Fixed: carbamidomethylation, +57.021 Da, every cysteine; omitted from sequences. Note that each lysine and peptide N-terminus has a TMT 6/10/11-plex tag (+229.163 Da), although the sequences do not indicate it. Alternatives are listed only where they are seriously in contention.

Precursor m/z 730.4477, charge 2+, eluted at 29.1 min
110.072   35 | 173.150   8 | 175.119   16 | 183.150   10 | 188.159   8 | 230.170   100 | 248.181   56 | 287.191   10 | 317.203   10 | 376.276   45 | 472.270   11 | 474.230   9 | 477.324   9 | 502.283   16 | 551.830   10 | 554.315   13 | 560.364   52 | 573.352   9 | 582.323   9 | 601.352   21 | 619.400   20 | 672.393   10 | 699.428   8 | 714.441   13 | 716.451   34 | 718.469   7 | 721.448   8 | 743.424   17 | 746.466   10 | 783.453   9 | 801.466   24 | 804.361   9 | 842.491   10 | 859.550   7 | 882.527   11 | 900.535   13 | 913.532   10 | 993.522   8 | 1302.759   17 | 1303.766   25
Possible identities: {"SGAGVISVPSK": "very strong, 99%"}
PTMs: only the fixed ones; Elemental formula: C59[13C]8H116N14[15N]2O19; Calculated mass: 1458.8812 Da; Precursor mass error: -0.2 ppm; Backbone bonds with an ion: 7 of 10; Order not shown by the fragments: G2-G4, P9-S10
Fragment annotation:
| m/z | ion |
|---|---|
| 230.170 | whole tag |
| 560.364 | y3 |
| 376.276 | y1 |
| 801.466 | b7 |
| 601.352 | b5 |
| 502.283 | b4 |
| 714.441 | b6 |
| 900.535 | b8 |
| 882.527 | b8-H2O |
| 746.466 | y5 |
| 317.203 | b1 |
| 783.453 | b7-H2O |
| 721.448 | precursor-H2O^2+ |
| 859.550 | y6 |
Probably co-isolated: GGGALSAVAATK/2 at m/z 730.95, with b4 472.270, y2 477.324, y4 619.400, b6 672.393, y5 718.469, b7 743.424, b8 842.491, b9 913.532

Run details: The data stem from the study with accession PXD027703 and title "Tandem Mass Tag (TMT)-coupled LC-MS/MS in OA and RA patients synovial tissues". Biological source: Homo sapiens. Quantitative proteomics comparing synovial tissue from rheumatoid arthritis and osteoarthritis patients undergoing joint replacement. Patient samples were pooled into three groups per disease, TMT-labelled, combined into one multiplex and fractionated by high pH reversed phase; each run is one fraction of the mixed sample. Experimental condition: run type: fraction series; material: synovial tissue; mixed groups: rheumatoid arthritis pools and osteoarthritis pools; extract: high pH reversed-phase peptide fraction. Digested with trypsin. Instrument = Q Exactive; fragmentation = HCD.